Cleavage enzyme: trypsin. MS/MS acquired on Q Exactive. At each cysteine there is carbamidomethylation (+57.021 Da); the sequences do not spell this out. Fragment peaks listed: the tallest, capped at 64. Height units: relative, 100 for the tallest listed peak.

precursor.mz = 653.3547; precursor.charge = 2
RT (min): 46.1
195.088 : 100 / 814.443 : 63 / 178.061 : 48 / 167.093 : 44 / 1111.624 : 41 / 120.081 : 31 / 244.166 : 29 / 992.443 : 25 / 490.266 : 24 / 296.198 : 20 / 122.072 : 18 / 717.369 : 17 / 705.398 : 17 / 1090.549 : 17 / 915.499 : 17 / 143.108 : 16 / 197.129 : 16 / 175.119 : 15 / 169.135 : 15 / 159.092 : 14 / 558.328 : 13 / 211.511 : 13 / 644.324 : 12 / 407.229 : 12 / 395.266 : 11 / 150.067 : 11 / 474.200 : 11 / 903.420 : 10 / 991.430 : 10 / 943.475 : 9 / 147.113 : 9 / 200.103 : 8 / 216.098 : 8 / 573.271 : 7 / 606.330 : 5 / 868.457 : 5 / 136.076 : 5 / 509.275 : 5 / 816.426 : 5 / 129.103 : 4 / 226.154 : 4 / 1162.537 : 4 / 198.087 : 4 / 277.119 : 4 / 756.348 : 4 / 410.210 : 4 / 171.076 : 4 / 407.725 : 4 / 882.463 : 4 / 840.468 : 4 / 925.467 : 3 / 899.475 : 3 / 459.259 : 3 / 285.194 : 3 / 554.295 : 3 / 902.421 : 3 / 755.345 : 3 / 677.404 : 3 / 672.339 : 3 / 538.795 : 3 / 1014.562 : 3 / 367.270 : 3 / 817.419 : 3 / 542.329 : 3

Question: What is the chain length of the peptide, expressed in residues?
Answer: Its length is 11 residues.

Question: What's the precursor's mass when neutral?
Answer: Neutral mass = 2 × (m/z − 1.00728) = 1304.695 Da.

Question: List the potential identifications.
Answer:
1) GHPVVVYFYPK	0.99

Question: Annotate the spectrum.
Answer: 147.113 (y_1), 244.166 (y_2), 407.229 (y_3), 554.295 (y_4), 717.369 (y_5), 816.426 (y_6), 915.499 (y_7), 1014.562 (y_8), 1111.624 (y_9), 195.088 (b_2), 899.475 (b_8), 129.103 (y_1-H2O), 226.154 (y_2-H2O), 167.093 (a_2), 296.198 (int. PVV), 395.266 (int. PVVV), 410.210 (int. VYF), 474.200 (int. YFY), 509.275 (int. VVYF), 558.328 (int. PVVVY), 573.271 (int. VYFY), 705.398 (int. PVVVYF), 120.081 (Imm-F), 136.076 (Imm-Y)

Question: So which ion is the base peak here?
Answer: For m/z 195.088, the assignment is b_2: the first 2 residues (GH), charge 1+.

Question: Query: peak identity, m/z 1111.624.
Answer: m/z 1111.624 = y_9; the last 9 residues (PVVVYFYPK), charge 1+.

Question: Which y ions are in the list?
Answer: y1, y2, y3, y4, y5, y6, y7, y8 and y9.